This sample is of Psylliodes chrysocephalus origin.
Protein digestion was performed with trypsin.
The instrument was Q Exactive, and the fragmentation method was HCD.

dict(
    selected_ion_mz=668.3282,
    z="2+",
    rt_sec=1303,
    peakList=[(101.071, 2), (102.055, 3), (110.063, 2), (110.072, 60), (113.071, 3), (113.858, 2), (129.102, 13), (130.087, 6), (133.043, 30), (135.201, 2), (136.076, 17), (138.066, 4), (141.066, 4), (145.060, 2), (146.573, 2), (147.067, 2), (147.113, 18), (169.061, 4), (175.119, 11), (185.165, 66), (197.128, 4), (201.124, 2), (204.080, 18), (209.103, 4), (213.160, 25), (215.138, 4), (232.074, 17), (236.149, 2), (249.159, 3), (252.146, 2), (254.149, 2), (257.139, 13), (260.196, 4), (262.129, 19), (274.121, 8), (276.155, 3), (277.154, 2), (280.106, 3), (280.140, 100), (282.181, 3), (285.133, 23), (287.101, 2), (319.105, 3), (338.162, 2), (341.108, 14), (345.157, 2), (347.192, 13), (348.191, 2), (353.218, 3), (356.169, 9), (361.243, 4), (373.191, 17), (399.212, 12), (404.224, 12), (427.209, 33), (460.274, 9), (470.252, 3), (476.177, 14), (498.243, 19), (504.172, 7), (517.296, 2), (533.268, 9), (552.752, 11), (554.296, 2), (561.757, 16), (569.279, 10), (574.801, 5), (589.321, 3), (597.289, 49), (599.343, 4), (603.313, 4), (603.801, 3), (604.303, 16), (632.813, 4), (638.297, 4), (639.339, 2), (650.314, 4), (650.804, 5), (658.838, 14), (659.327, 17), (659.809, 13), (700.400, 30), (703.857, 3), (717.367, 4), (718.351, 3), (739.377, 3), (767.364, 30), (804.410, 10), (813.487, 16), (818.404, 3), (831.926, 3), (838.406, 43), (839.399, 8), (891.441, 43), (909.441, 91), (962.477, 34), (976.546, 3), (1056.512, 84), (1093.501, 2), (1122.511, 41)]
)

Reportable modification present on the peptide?
None.

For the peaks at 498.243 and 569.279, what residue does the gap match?
The difference is 71.036, which corresponds to alanine (A), residue mass 71.037.

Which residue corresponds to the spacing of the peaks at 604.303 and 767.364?
Between the peaks lies a gap of 163.061, matching tyrosine (Y), for which the residue mass is 163.063.

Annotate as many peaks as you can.
y1 at 175.119; y4 at 404.224; y5 at 533.268; y6 at 604.303; y7 at 767.364; y8 at 838.406; y9 at 909.441; y10 at 1056.512; y11 2+ at 597.289; y12 2+ at 632.813; b3 at 280.140; b4 at 427.209; b5 at 498.243; b6 at 569.279; y9-H2O at 891.441; b3-H2O at 262.129; a3 at 252.146; a4 at 399.212; a5 at 470.252; prec-H2O 2+ at 659.327; prec-NH3 2+ at 659.809; internal AH at 209.103; internal HF-CO at 257.139; internal HF at 285.133; internal AHF at 356.169; imm(E) at 102.055; imm(H) at 110.072; imm(Y) at 136.076

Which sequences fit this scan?
  AAHFAAYAEAASR, confident
Probably co-isolated: VLC[+57.0215]ASSQELAEK (2+), giving y1 at 147.113; b2 at 213.160; y2 at 276.155; y3 at 347.192; b3 at 373.191; y4 at 460.274; y5 at 589.321; y7 at 804.410; y9 at 962.477; y10 at 1122.511